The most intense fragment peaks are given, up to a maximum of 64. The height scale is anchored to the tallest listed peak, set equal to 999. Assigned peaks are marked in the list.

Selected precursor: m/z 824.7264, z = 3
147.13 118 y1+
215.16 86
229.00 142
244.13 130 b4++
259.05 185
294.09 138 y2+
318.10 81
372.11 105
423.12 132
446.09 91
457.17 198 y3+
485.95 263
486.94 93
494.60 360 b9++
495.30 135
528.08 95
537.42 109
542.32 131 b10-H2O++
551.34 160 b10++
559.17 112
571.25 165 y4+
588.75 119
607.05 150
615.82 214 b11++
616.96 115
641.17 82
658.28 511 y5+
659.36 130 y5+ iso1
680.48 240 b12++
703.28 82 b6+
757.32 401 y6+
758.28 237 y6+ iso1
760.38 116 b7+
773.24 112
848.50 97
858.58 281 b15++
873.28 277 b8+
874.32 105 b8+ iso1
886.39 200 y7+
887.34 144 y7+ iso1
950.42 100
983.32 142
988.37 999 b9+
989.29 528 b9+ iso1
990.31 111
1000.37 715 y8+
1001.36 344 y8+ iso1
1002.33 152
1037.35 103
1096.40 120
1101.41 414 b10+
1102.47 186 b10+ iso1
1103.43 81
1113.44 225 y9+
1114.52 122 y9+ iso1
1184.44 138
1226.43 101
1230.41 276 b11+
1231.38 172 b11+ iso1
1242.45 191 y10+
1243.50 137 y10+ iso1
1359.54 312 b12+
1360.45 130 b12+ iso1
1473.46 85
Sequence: NTDRDTGLDLEELNEVSNYFK, 99%
Chemical formula: C105H162N28O41 | Precursor error: +4.9 ppm | Cleavages seen: 16 of 20 | Species: Filifactor alocis | Neutral mass: 2471.157 Da | Stretches of unproven order: N1-R4, D5-T6

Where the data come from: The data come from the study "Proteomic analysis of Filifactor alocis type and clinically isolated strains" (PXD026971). Source species: Filifactor alocis. Sample details: material: cells; medium: fastidious anaerobe agar; time: 3 days; extract: tryptic digest (PreOmics iST). Enzymatic digestion was performed using trypsin. Measured on Orbitrap Fusion (HCD). The fragment scans are low resolution (about ±0.5 m/z).